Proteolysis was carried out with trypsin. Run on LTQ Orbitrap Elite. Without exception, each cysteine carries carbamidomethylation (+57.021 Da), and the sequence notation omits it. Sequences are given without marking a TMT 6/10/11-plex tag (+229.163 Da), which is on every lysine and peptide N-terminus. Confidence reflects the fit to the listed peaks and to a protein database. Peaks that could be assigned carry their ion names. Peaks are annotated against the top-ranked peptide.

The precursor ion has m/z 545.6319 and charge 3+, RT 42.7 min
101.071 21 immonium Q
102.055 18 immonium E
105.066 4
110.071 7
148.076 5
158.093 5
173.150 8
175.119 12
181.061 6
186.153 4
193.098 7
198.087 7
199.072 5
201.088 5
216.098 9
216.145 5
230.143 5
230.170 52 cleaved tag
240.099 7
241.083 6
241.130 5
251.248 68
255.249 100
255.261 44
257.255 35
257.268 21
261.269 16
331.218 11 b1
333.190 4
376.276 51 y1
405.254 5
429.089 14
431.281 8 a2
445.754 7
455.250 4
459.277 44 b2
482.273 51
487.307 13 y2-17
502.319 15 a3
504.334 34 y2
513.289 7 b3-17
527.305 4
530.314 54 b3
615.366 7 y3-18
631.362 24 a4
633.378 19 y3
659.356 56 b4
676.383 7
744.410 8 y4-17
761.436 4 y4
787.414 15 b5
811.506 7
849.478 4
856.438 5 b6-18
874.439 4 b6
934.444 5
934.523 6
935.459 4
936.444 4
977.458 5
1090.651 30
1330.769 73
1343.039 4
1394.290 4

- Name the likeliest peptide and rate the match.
  1. TQAEQSQEQK, 0.99

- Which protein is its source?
  Vacuolar protein sorting 13 homolog C (A0A3Q2C937), residues 1459 to 1468 (not unique: other genes encoding it, 9).

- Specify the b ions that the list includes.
  b1, b2, b3, b4, b5 and b6.

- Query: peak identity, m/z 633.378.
  The signal at m/z 633.378 corresponds to y3, namely the last 3 residues (EQK), charge 1+.

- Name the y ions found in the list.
  y1, y2, y3 and y4.